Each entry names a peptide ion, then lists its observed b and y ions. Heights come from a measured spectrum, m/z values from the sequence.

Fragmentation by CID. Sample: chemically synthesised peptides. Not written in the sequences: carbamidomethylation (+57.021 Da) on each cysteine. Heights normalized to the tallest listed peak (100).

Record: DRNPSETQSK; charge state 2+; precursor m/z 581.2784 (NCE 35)
234.145: I = 8 y2
285.635: I = 2 b5 2+
362.203: I = 2 y3
386.178: I = 9 b3
463.251: I = 21 y4
464.710: I = 19 b8 2+
483.231: I = 23 b4
523.765: I = 100 y9 2+
570.263: I = 37 b5
679.326: I = 2 y6
699.306: I = 31 b6
776.378: I = 24 y7
800.353: I = 9 b7
928.412: I = 27 b8
1015.444: I = 9 b9

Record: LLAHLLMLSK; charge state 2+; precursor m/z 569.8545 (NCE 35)
227.175: I = 15 b2
234.145: I = 8 y2
296.180: I = 3 y5 2+
298.213: I = 5 b3
331.223: I = 1 b6 2+
347.229: I = 7 y3
396.744: I = 1 b7 2+
421.252: I = 46 y7 2+
435.271: I = 17 b4
453.286: I = 2 b8 2+
456.770: I = 100 y8 2+
478.269: I = 16 y4
496.802: I = 4 b9 2+
513.312: I = 20 y9 2+
548.355: I = 29 b5
591.353: I = 26 y5
661.440: I = 12 b6
704.438: I = 36 y6
792.480: I = 14 b7
841.496: I = 29 y7
905.564: I = 17 b8
912.534: I = 57 y8
992.596: I = 12 b9
1025.618: I = 2 y9

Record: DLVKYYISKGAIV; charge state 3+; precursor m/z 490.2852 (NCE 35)
229.118: I = 6 b2
231.170: I = 2 y2
244.166: I = 1 y5 2+
287.682: I = 2 y6 2+
302.207: I = 1 y3
310.176: I = 1 b5 2+
328.187: I = 2 b3
344.224: I = 2 y7 2+
359.229: I = 2 y4
391.708: I = 3 b6 2+
448.250: I = 8 b7 2+
456.282: I = 1 b4
487.324: I = 1 y5
507.287: I = 1 y9 2+
555.813: I = 2 b9 2+
571.334: I = 6 y10 2+
574.356: I = 16 y6
584.324: I = 1 b10 2+
619.345: I = 6 b5
619.843: I = 6 b11 2+
620.869: I = 26 y11 2+
676.385: I = 100 b12 2+
677.411: I = 20 y12 2+
687.440: I = 2 y7
782.408: I = 9 b6
850.503: I = 1 y8
895.492: I = 5 b7
982.524: I = 1 b8
1013.567: I = 1 y9
1110.619: I = 1 b9
1238.678: I = 1 b11